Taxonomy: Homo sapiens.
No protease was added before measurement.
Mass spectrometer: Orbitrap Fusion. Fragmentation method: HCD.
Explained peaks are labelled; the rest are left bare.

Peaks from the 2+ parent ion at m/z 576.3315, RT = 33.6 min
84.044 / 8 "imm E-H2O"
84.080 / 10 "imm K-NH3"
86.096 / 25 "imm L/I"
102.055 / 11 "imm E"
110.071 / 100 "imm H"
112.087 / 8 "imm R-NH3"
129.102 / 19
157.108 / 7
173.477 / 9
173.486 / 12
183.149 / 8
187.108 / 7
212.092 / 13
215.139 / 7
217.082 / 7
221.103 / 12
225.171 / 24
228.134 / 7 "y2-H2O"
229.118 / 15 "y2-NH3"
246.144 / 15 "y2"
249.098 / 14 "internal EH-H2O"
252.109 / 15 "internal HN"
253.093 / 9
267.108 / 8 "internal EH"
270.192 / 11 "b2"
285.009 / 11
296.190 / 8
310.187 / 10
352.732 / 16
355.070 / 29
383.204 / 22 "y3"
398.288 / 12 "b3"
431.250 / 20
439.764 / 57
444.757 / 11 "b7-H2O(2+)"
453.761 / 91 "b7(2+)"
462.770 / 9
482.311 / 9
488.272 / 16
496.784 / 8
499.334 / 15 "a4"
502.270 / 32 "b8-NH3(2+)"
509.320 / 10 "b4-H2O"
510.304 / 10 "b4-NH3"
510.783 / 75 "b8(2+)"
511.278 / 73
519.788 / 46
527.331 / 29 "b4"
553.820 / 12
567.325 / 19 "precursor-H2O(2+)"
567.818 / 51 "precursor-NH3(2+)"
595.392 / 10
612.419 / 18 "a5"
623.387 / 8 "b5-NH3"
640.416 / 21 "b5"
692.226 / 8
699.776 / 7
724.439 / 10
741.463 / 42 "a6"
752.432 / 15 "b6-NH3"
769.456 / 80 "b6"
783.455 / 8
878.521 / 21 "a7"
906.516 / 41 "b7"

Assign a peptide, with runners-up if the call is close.
RLKEIEHNL 0.99

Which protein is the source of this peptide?
DNA repair protein RAD50 (RAD50, Q92878), residues 254 to 262.

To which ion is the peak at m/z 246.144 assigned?
The annotation at m/z 246.144 is y2, which stands for the last 2 residues (NL), charge 1+.

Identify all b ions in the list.
b2, b3, b4, b5, b6, b7 and b8.

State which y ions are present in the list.
y2 and y3.